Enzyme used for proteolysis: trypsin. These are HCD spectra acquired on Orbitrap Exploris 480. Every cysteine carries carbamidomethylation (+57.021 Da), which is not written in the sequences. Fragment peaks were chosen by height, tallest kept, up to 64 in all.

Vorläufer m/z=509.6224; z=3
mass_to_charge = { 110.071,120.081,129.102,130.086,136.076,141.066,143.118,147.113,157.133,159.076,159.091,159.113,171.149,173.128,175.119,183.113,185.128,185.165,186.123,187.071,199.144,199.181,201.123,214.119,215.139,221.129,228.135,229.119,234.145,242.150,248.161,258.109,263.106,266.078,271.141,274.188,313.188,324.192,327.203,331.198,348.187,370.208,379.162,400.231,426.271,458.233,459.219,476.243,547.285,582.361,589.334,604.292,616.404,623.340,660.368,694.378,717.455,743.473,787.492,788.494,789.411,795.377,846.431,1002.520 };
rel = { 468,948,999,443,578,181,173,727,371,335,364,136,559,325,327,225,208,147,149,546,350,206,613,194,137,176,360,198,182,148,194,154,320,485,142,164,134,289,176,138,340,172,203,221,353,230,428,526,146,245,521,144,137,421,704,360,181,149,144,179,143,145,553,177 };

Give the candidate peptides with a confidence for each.
VVINVGVGEAIQNSK
Confidence: very high, 99%

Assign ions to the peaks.
129.10 -> y(1)-H2O; 147.11 -> y(1); 660.37 -> y(6); 171.15 -> a(2); 846.43 -> y(8); 476.24 -> y(4); 589.33 -> y(5); 130.09 -> y(1)-NH3; 459.22 -> y(4)-NH3; 426.27 -> b(4); 199.14 -> b(2); 348.19 -> y(3); 582.36 -> b(6); 458.23 -> y(4)-H2O; 214.12 -> int(GVG); 234.15 -> y(2); 1002.52 -> y(10); 327.20 -> int(VIN); 370.21 -> int(NVGV); 258.11 -> int(GEA); 789.41 -> y(7); 271.14 -> int(NVG); 313.19 -> int(AIQ)

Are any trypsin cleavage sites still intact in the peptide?
No missed sites.

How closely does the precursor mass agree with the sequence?
A theoretical m/z of 509.6227 puts the error at -0.7 ppm.